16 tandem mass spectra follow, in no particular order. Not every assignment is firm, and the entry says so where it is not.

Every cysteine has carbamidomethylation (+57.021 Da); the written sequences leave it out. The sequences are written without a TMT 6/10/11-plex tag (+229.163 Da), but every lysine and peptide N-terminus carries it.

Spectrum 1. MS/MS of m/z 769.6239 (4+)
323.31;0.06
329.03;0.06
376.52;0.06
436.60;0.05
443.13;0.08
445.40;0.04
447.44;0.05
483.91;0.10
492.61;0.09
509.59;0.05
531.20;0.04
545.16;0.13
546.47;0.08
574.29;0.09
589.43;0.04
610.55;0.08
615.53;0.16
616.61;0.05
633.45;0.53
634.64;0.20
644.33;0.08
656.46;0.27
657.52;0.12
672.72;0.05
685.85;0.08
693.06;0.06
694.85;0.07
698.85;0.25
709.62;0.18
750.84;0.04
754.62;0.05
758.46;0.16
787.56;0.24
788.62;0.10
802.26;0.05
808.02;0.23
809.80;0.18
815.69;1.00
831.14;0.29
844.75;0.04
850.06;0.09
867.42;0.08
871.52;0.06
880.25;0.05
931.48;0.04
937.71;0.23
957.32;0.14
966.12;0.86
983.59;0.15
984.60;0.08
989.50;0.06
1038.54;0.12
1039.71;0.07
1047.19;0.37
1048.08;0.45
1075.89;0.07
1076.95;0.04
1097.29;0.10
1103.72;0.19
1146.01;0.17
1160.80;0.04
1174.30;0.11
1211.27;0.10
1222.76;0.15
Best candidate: no peptide assigned

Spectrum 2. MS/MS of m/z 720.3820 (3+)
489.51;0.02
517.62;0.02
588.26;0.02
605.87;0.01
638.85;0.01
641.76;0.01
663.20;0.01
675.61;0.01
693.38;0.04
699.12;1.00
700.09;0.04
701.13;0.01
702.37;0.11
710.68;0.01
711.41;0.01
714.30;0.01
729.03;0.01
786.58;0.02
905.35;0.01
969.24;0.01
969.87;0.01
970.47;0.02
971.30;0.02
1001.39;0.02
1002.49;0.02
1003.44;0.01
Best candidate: unidentified

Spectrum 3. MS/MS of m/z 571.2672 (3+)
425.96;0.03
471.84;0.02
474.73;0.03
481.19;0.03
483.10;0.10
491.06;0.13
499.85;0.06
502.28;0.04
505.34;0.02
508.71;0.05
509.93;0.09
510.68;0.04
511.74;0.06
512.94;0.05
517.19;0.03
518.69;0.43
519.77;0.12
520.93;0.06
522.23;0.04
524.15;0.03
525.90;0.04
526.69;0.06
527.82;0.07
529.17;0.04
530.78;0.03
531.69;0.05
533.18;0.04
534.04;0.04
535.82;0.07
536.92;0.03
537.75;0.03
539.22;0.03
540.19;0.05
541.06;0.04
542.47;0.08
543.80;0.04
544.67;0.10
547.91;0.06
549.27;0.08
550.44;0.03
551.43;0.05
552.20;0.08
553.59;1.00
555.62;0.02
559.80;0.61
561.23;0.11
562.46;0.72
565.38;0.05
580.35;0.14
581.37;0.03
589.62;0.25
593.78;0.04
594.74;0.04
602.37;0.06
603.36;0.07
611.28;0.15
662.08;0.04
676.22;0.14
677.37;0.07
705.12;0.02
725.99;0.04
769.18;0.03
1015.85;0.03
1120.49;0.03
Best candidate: no peptide assigned

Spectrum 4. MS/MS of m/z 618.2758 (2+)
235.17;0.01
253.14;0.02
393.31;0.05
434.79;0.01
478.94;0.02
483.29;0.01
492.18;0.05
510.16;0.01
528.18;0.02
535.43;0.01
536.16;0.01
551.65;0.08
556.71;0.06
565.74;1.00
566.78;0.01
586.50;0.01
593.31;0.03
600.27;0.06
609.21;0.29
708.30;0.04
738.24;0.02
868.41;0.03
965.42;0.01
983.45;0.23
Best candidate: YSLDCDFS
Est. probability: 99%
Runners-up: -
Protein: Glucan 1,3-beta-glucosidase (BGL2, P15703)
Protein positions: 306-313
Species: Saccharomyces cerevisiae
Labelled peaks: y2+ 253.14, y4+ 528.18, b1+ 393.31, b3+ 593.31, b4+ 708.30, b5+ 868.41, b6+ 983.45, y4-H2O+ 510.16, y6-H2O+ 738.24, b6-H2O+ 965.42, parent-H2O++ 609.21

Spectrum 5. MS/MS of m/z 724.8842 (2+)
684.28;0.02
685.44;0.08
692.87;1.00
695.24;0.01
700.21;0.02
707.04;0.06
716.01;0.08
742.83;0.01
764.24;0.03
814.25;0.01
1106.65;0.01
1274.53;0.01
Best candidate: no peptide assigned

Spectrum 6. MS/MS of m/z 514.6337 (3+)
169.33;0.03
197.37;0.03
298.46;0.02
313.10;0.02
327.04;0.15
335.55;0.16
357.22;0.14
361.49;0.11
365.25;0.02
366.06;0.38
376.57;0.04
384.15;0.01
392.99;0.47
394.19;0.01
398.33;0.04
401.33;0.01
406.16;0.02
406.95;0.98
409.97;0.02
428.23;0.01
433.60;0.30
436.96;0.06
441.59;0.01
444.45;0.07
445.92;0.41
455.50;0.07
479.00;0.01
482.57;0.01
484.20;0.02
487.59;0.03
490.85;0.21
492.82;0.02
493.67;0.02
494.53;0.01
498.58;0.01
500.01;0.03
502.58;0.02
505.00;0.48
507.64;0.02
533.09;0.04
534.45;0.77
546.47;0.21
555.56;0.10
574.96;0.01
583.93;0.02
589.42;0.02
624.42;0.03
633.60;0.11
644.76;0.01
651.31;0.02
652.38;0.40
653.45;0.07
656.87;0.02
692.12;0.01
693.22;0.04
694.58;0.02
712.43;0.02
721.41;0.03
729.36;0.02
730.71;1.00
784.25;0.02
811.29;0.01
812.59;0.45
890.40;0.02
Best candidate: TLAHCPVTGK
Est. probability: 99%
Runners-up: -
Protein: Protein MSS51, mitochondrial (MSS51, P32335)
Protein positions: 81-90
Species: Saccharomyces cerevisiae
Labelled peaks: y2+ 433.60, y3+ 534.45, y4+ 633.60, y5+ 730.71, y5++ 366.06, y6++ 445.92, b2+ 444.45, b4++ 327.04, b5+ 812.59, b5++ 406.95, b6++ 455.50, b7++ 505.00, b8++ 555.56, y6-H2O++ 436.96, b8-H2O++ 546.47, y5-H2O++ or y5-NH3++ 357.22

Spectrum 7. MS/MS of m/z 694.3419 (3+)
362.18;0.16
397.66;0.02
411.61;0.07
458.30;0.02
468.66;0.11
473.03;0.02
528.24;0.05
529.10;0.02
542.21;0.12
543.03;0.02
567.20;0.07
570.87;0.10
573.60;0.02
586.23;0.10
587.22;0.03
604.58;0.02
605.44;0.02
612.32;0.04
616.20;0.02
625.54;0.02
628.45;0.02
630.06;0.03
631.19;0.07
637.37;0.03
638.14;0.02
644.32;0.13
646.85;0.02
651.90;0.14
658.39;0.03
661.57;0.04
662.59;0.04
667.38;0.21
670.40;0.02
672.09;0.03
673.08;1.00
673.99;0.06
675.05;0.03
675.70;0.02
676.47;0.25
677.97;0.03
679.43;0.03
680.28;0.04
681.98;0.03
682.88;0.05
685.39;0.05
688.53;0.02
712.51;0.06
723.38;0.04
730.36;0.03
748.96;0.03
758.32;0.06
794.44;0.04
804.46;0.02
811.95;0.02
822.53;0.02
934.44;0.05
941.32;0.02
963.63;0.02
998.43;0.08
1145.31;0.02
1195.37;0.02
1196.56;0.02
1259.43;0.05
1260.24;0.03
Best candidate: DLQHVNFGM[Oxidation]VQGM[Oxidation]STR
Est. probability: 99%
Runners-up: -
Protein: Arginine--tRNA ligase, cytoplasmic (YDR341C, Q05506)
Protein positions: 396-411
Species: Saccharomyces cerevisiae
Labelled peaks: y5+ 567.20, y8+ 941.32, y9+ 998.43, y11+ 1259.43, b2+ 458.30, b3+ 586.23, b4+ 723.38, b4++ 362.18, b6++ 468.66, b8++ 570.87, b9++ 644.32, b5-H2O+ 804.46, y14+++ or b7++ 542.21, b3+ 13C 587.22, y11+ 13C 1260.24

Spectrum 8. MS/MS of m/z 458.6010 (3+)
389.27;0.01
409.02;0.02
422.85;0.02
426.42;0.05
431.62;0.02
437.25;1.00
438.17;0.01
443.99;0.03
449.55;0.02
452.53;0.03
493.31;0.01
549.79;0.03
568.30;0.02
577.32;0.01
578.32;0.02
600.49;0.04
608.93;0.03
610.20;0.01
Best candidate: no reliable match

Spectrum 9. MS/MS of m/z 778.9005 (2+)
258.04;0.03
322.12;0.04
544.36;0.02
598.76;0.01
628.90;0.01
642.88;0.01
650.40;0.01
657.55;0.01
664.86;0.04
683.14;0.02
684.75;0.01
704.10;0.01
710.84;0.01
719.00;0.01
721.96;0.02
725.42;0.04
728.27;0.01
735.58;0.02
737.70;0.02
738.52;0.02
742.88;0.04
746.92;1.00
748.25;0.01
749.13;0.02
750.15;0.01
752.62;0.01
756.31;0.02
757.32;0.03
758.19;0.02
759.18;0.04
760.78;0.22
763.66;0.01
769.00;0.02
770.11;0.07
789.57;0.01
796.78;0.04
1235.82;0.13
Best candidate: no peptide assigned

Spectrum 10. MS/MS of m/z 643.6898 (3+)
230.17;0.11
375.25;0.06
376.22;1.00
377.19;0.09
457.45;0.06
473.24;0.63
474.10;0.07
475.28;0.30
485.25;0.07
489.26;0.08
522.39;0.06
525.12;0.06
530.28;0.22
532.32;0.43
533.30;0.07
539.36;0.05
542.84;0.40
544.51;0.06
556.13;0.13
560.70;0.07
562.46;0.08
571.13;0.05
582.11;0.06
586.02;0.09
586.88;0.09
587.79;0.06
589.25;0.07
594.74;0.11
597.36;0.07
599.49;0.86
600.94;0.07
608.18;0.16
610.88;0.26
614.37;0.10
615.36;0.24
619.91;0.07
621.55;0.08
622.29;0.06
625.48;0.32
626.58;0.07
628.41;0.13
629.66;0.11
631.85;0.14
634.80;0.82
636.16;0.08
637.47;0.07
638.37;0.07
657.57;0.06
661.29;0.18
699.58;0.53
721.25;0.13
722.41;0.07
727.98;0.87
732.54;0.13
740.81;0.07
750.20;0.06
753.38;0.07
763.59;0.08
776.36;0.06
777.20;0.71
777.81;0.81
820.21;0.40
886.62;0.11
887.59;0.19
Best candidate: ECYAIFALAEGVK
Est. probability: 99%
Runners-up: -
Protein: Protein WHI3 (WHI3, P34761)
Protein positions: 117-129
Species: Saccharomyces cerevisiae
Labelled peaks: y1+ 376.22, y2+ 475.28, y3+ 532.32, y4+ 661.29, y5+ 732.54, b4+ 753.38, b7++ 542.84, b8++ 599.49, b9++ 634.80, b10++ 699.58, b11++ 727.98, b12++ 777.81, y10-H2O++ 615.36, y1+ 13C 377.19, y3+ 13C 533.30

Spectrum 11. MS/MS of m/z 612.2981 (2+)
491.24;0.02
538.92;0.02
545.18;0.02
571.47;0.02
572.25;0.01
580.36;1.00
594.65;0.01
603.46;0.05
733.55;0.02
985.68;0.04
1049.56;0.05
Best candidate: unknown

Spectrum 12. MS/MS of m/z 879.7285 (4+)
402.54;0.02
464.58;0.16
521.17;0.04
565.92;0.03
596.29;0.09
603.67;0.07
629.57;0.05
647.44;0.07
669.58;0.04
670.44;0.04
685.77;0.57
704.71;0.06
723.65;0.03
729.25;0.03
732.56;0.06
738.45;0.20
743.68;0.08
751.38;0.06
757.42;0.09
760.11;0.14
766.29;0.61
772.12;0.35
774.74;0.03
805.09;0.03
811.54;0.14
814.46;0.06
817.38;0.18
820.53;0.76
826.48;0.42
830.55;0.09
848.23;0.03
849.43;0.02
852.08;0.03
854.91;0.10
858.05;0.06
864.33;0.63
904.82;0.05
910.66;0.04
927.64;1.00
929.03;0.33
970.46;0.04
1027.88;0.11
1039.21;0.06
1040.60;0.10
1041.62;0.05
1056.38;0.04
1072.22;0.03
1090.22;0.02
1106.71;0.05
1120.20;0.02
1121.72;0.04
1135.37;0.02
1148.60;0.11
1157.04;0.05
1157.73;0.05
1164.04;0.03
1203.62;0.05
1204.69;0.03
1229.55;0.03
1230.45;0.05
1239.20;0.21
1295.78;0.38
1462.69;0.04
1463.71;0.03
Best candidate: KCAASVDKFLMDGTTYLPSNGGIVQR
Est. probability: 99%
Runners-up: -
Protein: Glutamate synthase [NADH] (GLT1, Q12680)
Protein positions: 2108-2133
Species: Saccharomyces cerevisiae
Labelled peaks: y3+ 402.54, y6+ 629.57, y7+ 743.68, y8+ 830.55, y9+ 927.64, y9++ 464.58, y10+ 1040.60, y11+ 1203.62, y16++ 854.91, b7++ 596.29, b8++ 774.74, b10++ 904.82, b12++ 1027.88, b13++ 1056.38, b14++ 1106.71, b14+++ 738.45, b15+++ 772.12, b16+++ 826.48, y9-NH3+ 910.66, b15-H2O++ or b15-NH3++ 1148.60, y10+ 13C 1041.62, y11+ 13C 1204.69

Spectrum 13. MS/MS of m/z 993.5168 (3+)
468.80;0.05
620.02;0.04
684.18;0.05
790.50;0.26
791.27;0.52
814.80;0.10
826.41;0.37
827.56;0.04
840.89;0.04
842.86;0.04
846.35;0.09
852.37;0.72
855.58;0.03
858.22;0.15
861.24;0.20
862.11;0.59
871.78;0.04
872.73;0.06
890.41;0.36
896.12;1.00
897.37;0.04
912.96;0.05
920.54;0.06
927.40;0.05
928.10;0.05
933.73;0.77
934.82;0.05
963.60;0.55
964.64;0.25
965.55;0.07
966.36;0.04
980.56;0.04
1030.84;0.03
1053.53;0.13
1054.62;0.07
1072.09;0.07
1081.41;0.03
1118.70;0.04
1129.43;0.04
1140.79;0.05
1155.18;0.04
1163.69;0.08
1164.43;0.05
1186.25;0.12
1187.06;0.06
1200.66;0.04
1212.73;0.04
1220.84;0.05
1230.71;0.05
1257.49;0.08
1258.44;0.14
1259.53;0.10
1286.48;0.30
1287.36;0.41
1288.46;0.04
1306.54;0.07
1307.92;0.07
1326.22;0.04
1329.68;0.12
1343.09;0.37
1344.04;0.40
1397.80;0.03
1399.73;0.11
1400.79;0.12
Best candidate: no peptide assigned

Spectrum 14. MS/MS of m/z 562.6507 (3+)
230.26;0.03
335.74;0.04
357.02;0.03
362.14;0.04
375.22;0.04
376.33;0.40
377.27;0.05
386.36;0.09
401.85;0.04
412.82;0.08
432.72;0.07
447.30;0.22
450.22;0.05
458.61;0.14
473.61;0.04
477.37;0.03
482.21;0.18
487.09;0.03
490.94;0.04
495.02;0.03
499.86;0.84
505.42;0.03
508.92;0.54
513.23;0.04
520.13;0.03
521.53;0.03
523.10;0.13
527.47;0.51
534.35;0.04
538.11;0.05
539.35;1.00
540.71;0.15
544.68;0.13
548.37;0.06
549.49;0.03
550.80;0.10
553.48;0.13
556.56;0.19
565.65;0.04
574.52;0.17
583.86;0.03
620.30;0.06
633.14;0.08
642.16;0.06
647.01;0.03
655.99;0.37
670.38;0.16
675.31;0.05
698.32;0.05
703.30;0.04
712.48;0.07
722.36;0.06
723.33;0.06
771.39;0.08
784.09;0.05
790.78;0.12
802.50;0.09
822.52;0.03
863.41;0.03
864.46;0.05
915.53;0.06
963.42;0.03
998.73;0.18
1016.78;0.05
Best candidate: LLDACLTMYK
Est. probability: 99%
Runners-up: -
Protein: Ubiquitin carboxyl-terminal hydrolase 3 (UBP3, Q01477)
Protein positions: 507-516
Species: Saccharomyces cerevisiae
Labelled peaks: y1+ 376.33, y2+ 539.35, y3+ 670.38, y3++ 335.74, y4+ 771.39, y4++ 386.36, y6++ 523.10, b5+ 802.50, b5++ 401.85, b6+ 915.53, b6++ 458.61, b7++ 508.92, b8++ 574.52, b9++ 655.99, b7-H2O++ 499.86, parent-H2O+++ 556.56, y1+ 13C 377.27

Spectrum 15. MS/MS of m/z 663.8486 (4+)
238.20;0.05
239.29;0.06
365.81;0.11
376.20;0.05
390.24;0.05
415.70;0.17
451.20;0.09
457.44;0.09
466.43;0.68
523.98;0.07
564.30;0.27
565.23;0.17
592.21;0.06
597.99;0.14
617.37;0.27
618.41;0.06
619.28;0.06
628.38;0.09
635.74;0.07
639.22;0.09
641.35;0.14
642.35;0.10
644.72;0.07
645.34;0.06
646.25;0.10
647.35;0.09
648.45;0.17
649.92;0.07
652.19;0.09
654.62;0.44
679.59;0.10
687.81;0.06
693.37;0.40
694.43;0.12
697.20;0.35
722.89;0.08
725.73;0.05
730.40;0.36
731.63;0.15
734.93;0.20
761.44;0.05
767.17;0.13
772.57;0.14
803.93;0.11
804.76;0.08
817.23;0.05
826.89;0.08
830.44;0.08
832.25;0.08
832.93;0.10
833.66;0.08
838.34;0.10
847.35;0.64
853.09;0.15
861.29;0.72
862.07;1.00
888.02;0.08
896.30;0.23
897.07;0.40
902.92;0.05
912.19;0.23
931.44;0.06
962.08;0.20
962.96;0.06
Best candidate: CINLMVCKEDTHELLYR
Est. probability: 99%
Runners-up: -
Protein: Multisite-specific tRNA:(cytosine-C(5))-methyltransferase (NCL1, P38205)
Protein positions: 625-641
Species: Saccharomyces cerevisiae
Labelled peaks: y3+ 451.20, y4+ 564.30, y5+ 693.37, y6+ 830.44, y6++ 415.70, y7+ 931.44, y7++ 466.43, y8++ 523.98, y10++ 767.17, y11++ 847.35, y12+++ 597.99, y13++ 962.08, y14+++ 679.59, b1+ 390.24, b3+ 617.37, b4+ 730.40, b9++ 803.93, b11++ 912.19, b13+++ 697.20, b11-H2O++ 902.92, b10++ or b5+ 861.29, b3+ 13C 618.41, y5+ 13C 694.43

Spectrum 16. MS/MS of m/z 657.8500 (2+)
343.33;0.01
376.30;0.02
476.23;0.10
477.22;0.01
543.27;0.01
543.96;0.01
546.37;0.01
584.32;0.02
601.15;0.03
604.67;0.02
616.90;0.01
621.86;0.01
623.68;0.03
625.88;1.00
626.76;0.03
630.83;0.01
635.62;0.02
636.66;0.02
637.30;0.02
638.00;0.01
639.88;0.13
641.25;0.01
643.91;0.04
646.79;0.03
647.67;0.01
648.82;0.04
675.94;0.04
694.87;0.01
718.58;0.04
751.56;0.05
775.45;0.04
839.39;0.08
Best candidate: no peptide assigned

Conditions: Sample: Saccharomyces cerevisiae. Yeast proteome changes during the heat shock response were quantified with TMT 2-plex labelling to assess the precision of peptide-level quantitation using multinotch MS3. Each labelled mix combines two conditions, was fractionated by basic-pH reversed-phase chromatography, and was analysed as a series of fractions; three such experiments were run. Fragment m/z values are accurate only to about 0.5.